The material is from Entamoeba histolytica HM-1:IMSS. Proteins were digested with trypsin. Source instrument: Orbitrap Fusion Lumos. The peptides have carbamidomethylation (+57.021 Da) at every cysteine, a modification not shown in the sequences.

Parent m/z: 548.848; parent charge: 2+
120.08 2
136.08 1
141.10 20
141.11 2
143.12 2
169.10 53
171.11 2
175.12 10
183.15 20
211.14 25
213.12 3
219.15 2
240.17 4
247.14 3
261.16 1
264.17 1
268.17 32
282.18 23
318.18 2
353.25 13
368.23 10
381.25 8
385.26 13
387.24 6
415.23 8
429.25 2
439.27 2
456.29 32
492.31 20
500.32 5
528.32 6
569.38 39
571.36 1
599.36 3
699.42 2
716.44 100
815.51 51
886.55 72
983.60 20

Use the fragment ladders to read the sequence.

The neutral mass of the precursor (m/z 548.848, 2+) is 1095.681 Da.

From a start of water plus a proton (19.018), the y ions read from the C-terminal end:
y1 175.12: +156.10 = R
y3 385.26: +210.14 = a gap that may be L/I + P (this step gives no order)
y4 456.29: +71.03 = A
y5 569.38: +113.09 = L/I
y6 716.44: +147.06 = F
y7 815.51: +99.07 = V
y8 886.55: +71.04 = A
y9 983.60: +97.05 = P
How far from the last y ion to MH+? 113.09 = L/I

b series (read from the N-terminus; start 1.007, a proton):
b2 211.14: +210.13 = a gap that may be L/I + P (this step gives no order)
b3 282.18: +71.04 = A
b4 381.25: +99.07 = V
b5 528.32: +147.07 = F

Sequence with mass gaps: LPAVFLA<210.14>R. L = Leu or Ile.

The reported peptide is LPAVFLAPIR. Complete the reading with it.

PI weighs 210.137, for the gap of 210.14.
Whole peptide: calculated 1095.680 Da, measured 1095.681.

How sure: 99%
Marked peaks: F immonium 120.08 | PA-CO internal 141.10 | AV-CO internal 143.12 | PA internal 169.10 | AV internal 171.11 | y_1 175.12 | a_2 183.15 | b_2 211.14 | VF-CO internal 219.15 | VF internal 247.14 | FL internal 261.16 | b_3-H2O 264.17 | PAV internal 268.17 | b_3 282.18 | AVF internal 318.18 | a_4 353.25 | y_3-NH3 368.23 | b_4 381.25 | y_3 385.26 | PAVF internal 415.23 | FLAP internal 429.25 | y_4-NH3 439.27 | y_4 456.29 | y_9^2 492.31 | a_5 500.32 | b_5 528.32 | y_5 569.38 | PAVFLA internal 599.36 | y_6-NH3 699.42 | y_6 716.44 | y_7 815.51 | y_8 886.55 | y_9 983.60